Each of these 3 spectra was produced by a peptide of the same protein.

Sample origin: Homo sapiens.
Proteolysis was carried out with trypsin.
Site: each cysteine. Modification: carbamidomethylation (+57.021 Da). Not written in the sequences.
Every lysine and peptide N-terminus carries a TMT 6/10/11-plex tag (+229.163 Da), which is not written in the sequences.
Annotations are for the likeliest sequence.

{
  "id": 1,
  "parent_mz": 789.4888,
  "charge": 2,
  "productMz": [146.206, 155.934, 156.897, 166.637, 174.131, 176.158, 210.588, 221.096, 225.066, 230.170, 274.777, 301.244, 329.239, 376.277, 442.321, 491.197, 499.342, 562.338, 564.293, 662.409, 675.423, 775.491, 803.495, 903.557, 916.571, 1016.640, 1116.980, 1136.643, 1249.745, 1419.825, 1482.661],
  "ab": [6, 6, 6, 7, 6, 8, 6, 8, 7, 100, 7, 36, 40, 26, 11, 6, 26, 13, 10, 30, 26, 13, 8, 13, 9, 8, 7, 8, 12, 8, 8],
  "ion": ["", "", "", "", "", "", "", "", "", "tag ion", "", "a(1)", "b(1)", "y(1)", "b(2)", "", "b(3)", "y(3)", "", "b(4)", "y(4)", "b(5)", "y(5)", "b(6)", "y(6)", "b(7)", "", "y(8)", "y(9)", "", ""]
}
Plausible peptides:
#1 VLGYIQLGQ[+0.9840]K | very likely, 95%

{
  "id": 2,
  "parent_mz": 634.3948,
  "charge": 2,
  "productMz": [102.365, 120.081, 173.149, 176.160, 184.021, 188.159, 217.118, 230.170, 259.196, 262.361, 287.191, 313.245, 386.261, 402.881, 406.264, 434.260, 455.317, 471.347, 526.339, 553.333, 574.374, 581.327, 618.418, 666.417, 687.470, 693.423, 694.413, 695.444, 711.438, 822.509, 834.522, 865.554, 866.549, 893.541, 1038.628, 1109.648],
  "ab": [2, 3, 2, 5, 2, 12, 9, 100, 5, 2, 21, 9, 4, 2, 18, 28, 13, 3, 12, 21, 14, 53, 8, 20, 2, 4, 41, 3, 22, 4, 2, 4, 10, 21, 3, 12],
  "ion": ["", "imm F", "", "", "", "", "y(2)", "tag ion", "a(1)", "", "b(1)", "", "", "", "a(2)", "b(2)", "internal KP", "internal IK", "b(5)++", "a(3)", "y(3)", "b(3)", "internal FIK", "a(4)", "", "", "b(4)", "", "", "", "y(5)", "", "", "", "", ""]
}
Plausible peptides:
#1 GFFIKPT | very likely, 95%

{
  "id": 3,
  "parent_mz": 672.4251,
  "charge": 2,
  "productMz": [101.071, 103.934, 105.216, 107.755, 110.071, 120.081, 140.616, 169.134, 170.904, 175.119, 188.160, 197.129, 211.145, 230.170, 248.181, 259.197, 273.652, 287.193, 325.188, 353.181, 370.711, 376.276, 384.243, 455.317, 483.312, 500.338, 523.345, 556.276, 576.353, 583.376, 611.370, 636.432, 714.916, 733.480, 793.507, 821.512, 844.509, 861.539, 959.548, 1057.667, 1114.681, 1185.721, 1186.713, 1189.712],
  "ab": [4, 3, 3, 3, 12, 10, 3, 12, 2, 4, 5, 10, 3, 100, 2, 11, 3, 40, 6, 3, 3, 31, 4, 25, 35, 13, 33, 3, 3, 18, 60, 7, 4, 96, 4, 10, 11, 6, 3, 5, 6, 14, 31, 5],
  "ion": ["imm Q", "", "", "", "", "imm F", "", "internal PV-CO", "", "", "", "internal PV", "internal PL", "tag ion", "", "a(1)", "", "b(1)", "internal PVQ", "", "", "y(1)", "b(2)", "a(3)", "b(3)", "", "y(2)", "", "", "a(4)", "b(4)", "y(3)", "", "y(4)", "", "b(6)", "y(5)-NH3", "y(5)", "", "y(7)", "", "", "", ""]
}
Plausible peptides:
#1 GPVQPLFK | near certain, 99%

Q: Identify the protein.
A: Aldehyde dehydrogenase X, mitochondrial (ALDH1B1, P30837).

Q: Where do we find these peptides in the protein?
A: VLGYIQLGQK (370-379), GFFIKPT (395-401), GPVQPLFK (419-426).

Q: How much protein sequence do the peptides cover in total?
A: They cover 25 of 517 residues (5%).